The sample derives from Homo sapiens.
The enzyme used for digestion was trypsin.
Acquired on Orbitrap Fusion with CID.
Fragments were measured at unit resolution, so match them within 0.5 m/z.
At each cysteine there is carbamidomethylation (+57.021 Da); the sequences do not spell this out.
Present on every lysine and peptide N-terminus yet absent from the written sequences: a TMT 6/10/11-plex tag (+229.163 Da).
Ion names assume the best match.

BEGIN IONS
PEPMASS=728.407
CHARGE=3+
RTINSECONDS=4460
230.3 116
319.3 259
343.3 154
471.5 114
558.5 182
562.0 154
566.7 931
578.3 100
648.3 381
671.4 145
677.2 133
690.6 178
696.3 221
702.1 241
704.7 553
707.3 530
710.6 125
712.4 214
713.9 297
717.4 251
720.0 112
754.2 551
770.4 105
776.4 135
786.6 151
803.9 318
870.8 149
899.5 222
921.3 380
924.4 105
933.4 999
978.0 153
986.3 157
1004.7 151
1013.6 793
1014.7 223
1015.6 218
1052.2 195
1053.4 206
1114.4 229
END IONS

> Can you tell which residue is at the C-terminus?
The residue is arginine (R).

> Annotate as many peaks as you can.
319.3 [y3] | 578.3 [y6] | 677.2 [y7] | 776.4 [y8] | 562.0 [y14+++] | 870.8 [y15++] | 921.3 [y16++] | 343.3 [b1] | 558.5 [b4] | 566.7 [b7++] | 648.3 [b8++] | 704.7 [b9++] | 754.2 [b10++] | 803.9 [b11++] | 933.4 [b14++] | 924.4 [b14-H2O++]

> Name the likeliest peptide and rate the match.
  LTGGTKDYIVVGSDSGR (0.99)

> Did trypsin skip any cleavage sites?
The chain stayed uncut after K6, which makes 1.

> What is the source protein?
Splicing factor 3B subunit 3 (SF3B3, Q15393), residues 70 to 86.

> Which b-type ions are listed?
b1, b4, b7, b8, b9, b10, b11 and b14.

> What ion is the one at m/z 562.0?
At m/z 562.0 the ion is y14+++, which denotes the last 14 residues (GTKDYIVVGSDSGR), charge 3+.